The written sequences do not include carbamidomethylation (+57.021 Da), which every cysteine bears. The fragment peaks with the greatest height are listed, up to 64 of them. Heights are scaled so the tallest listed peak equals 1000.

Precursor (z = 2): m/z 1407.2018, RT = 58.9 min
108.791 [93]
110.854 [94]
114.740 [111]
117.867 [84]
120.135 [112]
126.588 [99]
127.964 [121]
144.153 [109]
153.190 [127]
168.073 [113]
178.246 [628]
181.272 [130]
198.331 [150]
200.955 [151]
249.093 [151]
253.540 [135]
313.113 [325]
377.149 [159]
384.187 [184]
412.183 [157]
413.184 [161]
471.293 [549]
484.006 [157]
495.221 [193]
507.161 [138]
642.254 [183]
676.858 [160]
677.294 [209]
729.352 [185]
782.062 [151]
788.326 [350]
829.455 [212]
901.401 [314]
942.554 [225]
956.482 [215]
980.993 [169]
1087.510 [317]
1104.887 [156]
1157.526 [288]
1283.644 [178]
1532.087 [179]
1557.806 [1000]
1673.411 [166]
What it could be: {"(+26.02)-NDGVTM(+15.99)QIGQAVPGFNEALLNMPVGAK": "40%"}
Neutral mass: 2812.389 Da
Fragment annotation: 471.29 (y5) | 829.46 (y8) | 942.55 (y9) | 1557.81 (y15) | 313.11 (b3) | 412.18 (b4) | 788.33 (b7) | 901.40 (b8) | 1157.53 (b11) | 495.22 (b5-H2O) | 642.25 (b6-H2O) | 384.19 (a4) | 249.09 (internal-TM(+15.99)) | 377.15 (internal-TM(+15.99)Q)

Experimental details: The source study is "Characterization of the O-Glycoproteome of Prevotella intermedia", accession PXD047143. organism=Prevotella intermedia ATCC 25611 = DSM 20706. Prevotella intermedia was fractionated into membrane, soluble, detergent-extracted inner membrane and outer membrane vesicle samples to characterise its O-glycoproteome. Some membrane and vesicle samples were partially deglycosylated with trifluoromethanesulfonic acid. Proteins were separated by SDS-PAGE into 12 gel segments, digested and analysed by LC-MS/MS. Conditions of this sample: strain: ATCC 25611. Proteolysis: trypsin. Note that the instrument was Orbitrap Fusion Lumos.